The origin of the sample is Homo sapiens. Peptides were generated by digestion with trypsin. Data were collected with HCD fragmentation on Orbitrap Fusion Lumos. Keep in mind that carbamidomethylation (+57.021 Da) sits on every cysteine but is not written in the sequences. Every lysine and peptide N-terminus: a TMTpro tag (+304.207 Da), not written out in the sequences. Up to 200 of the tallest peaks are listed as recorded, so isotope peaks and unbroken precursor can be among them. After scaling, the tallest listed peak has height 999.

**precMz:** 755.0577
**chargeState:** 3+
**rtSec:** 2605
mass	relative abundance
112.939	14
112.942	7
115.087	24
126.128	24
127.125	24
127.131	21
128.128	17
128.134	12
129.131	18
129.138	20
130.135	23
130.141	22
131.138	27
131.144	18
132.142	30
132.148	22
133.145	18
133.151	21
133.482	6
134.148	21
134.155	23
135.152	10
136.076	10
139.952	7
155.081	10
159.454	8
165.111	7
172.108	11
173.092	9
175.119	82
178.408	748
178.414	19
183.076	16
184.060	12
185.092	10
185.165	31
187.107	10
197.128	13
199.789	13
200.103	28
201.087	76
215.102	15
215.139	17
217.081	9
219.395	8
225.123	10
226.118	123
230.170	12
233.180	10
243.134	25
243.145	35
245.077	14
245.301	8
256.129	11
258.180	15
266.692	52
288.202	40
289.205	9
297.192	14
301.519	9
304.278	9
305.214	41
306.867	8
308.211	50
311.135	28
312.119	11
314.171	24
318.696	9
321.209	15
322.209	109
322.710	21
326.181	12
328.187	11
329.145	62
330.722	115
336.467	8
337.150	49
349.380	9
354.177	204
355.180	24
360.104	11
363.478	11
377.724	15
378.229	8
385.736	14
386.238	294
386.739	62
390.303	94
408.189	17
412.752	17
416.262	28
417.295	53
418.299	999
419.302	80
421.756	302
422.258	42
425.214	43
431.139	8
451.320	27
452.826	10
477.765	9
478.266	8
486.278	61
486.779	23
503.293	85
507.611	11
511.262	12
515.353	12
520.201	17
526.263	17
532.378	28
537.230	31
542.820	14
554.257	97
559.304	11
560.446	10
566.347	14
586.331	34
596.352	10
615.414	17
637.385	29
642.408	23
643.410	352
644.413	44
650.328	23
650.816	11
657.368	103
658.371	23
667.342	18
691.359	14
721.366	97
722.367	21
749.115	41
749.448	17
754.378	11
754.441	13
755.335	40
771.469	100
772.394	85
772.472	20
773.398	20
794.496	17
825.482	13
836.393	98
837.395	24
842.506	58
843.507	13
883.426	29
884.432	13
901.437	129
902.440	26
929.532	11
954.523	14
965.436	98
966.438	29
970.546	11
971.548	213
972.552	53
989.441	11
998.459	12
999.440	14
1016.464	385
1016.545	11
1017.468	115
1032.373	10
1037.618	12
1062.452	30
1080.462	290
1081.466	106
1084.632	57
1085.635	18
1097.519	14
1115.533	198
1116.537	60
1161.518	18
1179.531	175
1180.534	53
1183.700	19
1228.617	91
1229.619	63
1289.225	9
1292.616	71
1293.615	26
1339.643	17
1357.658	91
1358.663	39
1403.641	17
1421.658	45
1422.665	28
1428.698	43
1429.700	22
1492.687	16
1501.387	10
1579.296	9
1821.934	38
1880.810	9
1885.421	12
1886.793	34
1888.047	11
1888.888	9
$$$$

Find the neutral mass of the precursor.
The calculation (m/z − 1.00728) × 3 returns 2262.151 Da.

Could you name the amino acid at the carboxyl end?
Arginine (R)

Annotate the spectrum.
175.119: y1 | 288.202: y2 | 416.262: y3 | 503.293: y4 | 650.328: y5 | 721.366: y6 | 836.393: y7 | 965.436: y8 | 1080.462: y9 | 1179.531: y10 | 1292.616: y11 | 1421.658: y12 | 1492.687: y13 | 418.299: b1 | 515.353: b2 | 643.410: b3 | 771.469: b4 | 842.506: b5 | 971.548: b6 | 1084.632: b7 | 1183.700: b8 | 243.145: y4-H2O++ | 586.331: y5-CH4SO | 657.368: y6-CH4SO | 772.394: y7-CH4SO | 901.437: y8-CH4SO | 1016.464: y9-CH4SO | 1062.452: y9-H2O | 1115.533: y10-CH4SO | 1161.518: y10-H2O | 1228.617: y11-CH4SO | 1357.658: y12-CH4SO | 1403.641: y12-H2O | 1428.698: y13-CH4SO | 825.482: b5-NH3 | 954.523: b6-NH3 | 390.303: a1 | 615.414: a3 | 172.108: int. QA-CO | 173.092: int. AE-CO | 183.076: int. AE-H2O | 187.107: int. VD-CO | 200.103: int. QA | 201.087: int. AE | 215.102: int. VD | 215.139: int. EL-CO | 217.081: int. DE-CO | 225.123: int. EL-H2O | 226.118: int. PQ | 243.134: int. EL | 245.077: int. DE | 311.135: int. QAE-H2O | 314.171: int. AEL | 328.187: int. LVD | 329.145: int. QAE | 354.177: int. PQQ | 360.104: int. DED | 425.214: int. PQQA | 431.139: int. DEDA | 554.257: int. PQQAE | 667.342: int. PQQAEL | 305.214: tag ion | 126.128: tag reporter | 127.125: tag reporter | 127.131: tag reporter | 128.128: tag reporter | 128.134: tag reporter | 129.131: tag reporter | 129.138: tag reporter | 130.135: tag reporter | 130.141: tag reporter | 131.138: tag reporter | 131.144: tag reporter | 132.142: tag reporter | 132.148: tag reporter | 133.145: tag reporter | 133.151: tag reporter | 134.148: tag reporter | 134.155: tag reporter | 135.152: tag reporter | 289.205: y2 M+1 | 355.180: int. PQQ M+1 | 419.302: b1 M+1 | 644.413: b3 M+1 | 658.371: y6-CH4SO M+1 | 722.367: y6 M+1 | 772.472: b4 M+1 | 773.398: y7-CH4SO M+1 | 837.395: y7 M+1 | 843.507: b5 M+1 | 902.440: y8-CH4SO M+1 | 966.438: y8 M+1 | 972.552: b6 M+1 | 1017.468: y9-CH4SO M+1 | 1081.466: y9 M+1 | 1085.635: b7 M+1 | 1116.537: y10-CH4SO M+1 | 1180.534: y10 M+1 | 1229.619: y11-CH4SO M+1 | 1293.615: y11 M+1 | 1358.663: y12-CH4SO M+1 | 1422.665: y12 M+1 | 1429.700: y13-CH4SO M+1

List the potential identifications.
1. IPQQAELVDEDAM[+15.9949]SQIR | 99%

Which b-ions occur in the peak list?
b1, b2, b3, b4, b5, b6, b7 and b8.

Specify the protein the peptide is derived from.
Katanin p80 WD40 repeat-containing subunit B1 (KATNB1, Q9BVA0), residues 476 to 492.